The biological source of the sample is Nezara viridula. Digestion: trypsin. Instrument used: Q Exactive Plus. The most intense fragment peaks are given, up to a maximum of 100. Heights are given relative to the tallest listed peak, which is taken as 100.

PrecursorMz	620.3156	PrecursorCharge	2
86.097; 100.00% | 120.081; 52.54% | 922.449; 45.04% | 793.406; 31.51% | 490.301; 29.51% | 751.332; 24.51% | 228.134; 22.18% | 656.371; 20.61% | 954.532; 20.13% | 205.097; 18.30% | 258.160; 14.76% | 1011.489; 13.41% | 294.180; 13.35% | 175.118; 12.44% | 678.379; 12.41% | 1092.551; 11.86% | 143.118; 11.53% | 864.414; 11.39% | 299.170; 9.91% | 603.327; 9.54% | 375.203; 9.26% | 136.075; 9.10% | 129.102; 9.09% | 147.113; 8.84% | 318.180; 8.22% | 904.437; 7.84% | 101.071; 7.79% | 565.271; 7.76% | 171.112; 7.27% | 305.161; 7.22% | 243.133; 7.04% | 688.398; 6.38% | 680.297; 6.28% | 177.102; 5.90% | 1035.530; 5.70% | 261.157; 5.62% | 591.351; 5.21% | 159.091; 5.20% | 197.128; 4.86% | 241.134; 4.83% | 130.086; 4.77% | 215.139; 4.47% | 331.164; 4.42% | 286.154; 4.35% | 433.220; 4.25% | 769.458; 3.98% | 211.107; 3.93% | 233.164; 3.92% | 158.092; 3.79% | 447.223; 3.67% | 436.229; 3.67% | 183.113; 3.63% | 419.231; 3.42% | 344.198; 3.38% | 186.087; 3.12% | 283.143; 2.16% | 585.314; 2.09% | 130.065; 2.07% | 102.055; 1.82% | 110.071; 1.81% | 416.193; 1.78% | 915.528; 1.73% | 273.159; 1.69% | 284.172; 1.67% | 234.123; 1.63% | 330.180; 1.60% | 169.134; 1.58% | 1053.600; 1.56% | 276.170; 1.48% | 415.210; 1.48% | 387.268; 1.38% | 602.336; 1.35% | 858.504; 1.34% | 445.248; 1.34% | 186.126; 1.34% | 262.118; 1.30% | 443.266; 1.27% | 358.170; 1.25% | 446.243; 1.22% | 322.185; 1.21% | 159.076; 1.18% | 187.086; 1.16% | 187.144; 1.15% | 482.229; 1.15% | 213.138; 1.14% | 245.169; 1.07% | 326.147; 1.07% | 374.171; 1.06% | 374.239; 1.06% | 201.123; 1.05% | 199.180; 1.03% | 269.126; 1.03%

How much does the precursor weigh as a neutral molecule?
Multiplying (m/z − 1.00728) by 2 gives a neutral mass of 1238.617 Da.

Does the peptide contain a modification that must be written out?
No modification to report.

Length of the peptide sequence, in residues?
It has 11 residues.

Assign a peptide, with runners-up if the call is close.
FGIEDSTPVFK (prob. 0.99)

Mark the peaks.
immonium L/I (86.097) | immonium E (102.055) | immonium F (120.081) | y1-H2O (129.102) | y1-NH3 (130.086) | internal GI-CO (143.118) | y1 (147.113) | internal PV-CO (169.134) | internal GI (171.112) | a2 (177.102) | b2-H2O (187.086) | internal PV (197.128) | b2 (205.097) | internal IE-CO (215.139) | internal IE (243.133) | y2-H2O (276.170) | y2 (294.180) | b3 (318.180) | internal PVF (344.198) | b4 (447.223) | y4 (490.301) | y5 (591.351) | y6 (678.379) | y7 (793.406) | y8-H2O (904.437) | y8 (922.449) | y9 (1035.530) | y10 (1092.551)

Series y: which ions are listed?
y1, y2, y4, y5, y6, y7, y8, y9 and y10.

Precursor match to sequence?
Theoretical m/z = 620.3164, thus error = -1.3 ppm.

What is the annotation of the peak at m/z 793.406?
mz=793.406; ion=y7; description=the last 7 residues (DSTPVFK), charge 1+